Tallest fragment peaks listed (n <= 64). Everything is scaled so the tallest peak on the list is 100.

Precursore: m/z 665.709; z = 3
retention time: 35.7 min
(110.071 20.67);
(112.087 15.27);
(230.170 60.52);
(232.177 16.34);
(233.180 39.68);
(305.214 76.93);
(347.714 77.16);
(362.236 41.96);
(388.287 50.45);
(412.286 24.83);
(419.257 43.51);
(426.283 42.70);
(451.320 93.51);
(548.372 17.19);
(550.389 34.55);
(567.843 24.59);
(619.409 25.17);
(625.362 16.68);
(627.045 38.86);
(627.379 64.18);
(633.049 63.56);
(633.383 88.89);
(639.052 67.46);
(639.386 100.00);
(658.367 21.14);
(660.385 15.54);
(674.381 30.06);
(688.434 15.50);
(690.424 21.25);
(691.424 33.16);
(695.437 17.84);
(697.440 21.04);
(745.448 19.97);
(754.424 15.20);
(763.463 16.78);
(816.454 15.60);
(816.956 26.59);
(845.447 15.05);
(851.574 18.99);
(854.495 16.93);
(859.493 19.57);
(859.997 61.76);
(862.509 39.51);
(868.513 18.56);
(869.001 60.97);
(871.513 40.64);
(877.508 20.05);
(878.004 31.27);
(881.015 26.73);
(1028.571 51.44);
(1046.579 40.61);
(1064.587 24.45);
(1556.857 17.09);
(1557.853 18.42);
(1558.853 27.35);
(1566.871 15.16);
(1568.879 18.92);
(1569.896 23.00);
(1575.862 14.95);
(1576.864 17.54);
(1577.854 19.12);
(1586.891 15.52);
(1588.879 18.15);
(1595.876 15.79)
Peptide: (tmtpro)-NK(tmtpro)PGEGSS(ph)VK(tmtpro)
Estimated confidence: good, 90%
Lower-ranked matches: (tmtpro)-NK(tmtpro)PGEGS(ph)SVK(tmtpro) (speculative, 10%)
PTMs: a TMTpro tag on the N-terminus, a TMTpro tag on K2, phosphorylation on S8 and a TMTpro tag on K10; Calculated mass: 1994.1019 Da; Matched intensity: 29%; Bond coverage: 5 of 9; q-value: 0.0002; Neutral mass: 1994.105 Da
Fragment assignments for the first candidate:
| m/z | ion |
|---|---|
| 451.320 | y1 |
| 550.389 | y2 |
| 1576.864 | y9 |
| 419.257 | b1 |
| 426.283 | b2^2 |
| 567.843 | b5^2 |
| 619.409 | y3-H3PO4 |
| 763.463 | y5-H3PO4 |
| 1046.579 | y8-H3PO4 |
| 1558.853 | y9-H2O |
| 674.381 | b8-H3PO4^2 |
| 633.049 | precursor-H3PO4^3 |
| 305.214 | intact tag |
| 633.383 | precursor-H3PO4^3+i |

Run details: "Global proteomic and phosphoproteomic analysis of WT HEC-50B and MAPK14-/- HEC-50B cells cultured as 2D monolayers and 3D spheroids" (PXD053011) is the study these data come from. organism=Homo sapiens. Sample conditions: strain: HEC-50B; material: cells; time: 12 days culture; extract: phosphopeptides (Fe-NTA enrichment); mixed conditions: wild type and MAPK14 knockout, 2D monolayer and 3D spheroid; fraction: 1. Protein cleavage by trypsin. Acquisition details: instrument Orbitrap Exploris 480, fragmentation HCD.